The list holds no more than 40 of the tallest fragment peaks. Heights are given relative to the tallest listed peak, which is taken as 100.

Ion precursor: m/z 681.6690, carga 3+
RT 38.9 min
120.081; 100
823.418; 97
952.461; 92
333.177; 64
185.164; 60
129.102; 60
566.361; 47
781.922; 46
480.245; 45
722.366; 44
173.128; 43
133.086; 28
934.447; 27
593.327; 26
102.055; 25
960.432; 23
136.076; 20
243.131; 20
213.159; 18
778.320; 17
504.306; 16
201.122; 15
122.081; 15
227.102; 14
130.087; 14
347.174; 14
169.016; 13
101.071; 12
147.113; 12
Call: VLSDM[Oxidation]SELSLETELFGEK
How sure: 99%
Alternatives: nothing close
Chemical formula: C88H143N19O34S
Explained intensity: 78%
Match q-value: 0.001
Protein match: L-lactate dehydrogenase (lldD, Q9KKW6)
Residues whose order the peaks leave open: V1-L2, S3-E7, L8-L10, G16-E17
Peak assignments:
120.081; 100 "F immonium"
823.418; 97 "y7+"
952.461; 92 "y8+"
333.177; 64 "y3+"
185.164; 60 "a2+"
129.102; 60 "y1-H2O+"
566.361; 47 "unknown"
781.922; 46 "unknown"
480.245; 45 "y4+"
722.366; 44 "y6+"
173.128; 43 "int LS-CO"
133.086; 28 "unknown"
934.447; 27 "y8-H2O+"
593.327; 26 "y5+"
102.055; 25 "E immonium"
960.432; 23 "b9-H2O+"
136.076; 20 "unknown"
243.131; 20 "int EL"
213.159; 18 "b2+"
778.320; 17 "b7+"
504.306; 16 "unknown"
201.122; 15 "int LS"
122.081; 15 "unknown"
227.102; 14 "unknown"
130.087; 14 "y1-NH3+"
347.174; 14 "unknown"
169.016; 13 "unknown"
101.071; 12 "unknown"
147.113; 12 "y1+"

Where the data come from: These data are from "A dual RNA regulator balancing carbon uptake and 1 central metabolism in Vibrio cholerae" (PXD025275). Source organism: Vibrio cholerae O1 biovar El Tor str. N16961. enzyme=trypsin. MS instrument: Q Exactive Plus | fragmentation: HCD.